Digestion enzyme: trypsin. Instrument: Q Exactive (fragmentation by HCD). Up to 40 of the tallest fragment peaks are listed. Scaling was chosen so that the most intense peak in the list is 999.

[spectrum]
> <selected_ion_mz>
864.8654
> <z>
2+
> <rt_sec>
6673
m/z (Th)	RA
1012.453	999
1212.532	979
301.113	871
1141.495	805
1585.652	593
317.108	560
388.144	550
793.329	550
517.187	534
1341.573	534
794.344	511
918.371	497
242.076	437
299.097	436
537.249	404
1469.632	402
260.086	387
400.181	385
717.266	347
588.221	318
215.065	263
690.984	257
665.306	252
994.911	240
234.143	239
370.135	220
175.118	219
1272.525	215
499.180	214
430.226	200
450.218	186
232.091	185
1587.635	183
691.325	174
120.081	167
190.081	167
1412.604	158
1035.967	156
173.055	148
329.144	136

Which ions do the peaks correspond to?
y2 +SK: 234.143
y4 +SE: 450.218
y5 +S: 537.249
y6 +Q: 665.306
y7 +E: 794.344
y9 +FA: 1012.453
y10 +E: 1141.495
y11 +A: 1212.532
y12 +E: 1341.573
y13 +A: 1412.604
y14 +G: 1469.632
b1 +[Carbamidomethyl]-D: 173.055
b2 +S: 260.086
b3 +G: 317.108
b4 +A: 388.144
b5 +E: 517.187
b6 +A: 588.221
b7 +E: 717.266
b2-18: 242.076
b3-18: 299.097
b4-18: 370.135
b5-18: 499.180
a2: 232.091
int(AEQ): 329.144
F immonium: 120.081

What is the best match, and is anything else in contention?
[Carbamidomethyl]-DSGAEAEFAEQSSESK (probable)

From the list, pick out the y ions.
y2, y4, y5, y6, y7, y9, y10, y11, y12, y13 and y14.

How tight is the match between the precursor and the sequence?
We calculate m/z 864.8634, so the error is +2.3 ppm.

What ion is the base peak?
For m/z 1012.453, the assignment is y9: the last 9 residues (FAEQSSESK), charge 1+.

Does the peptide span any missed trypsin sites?
No missed sites.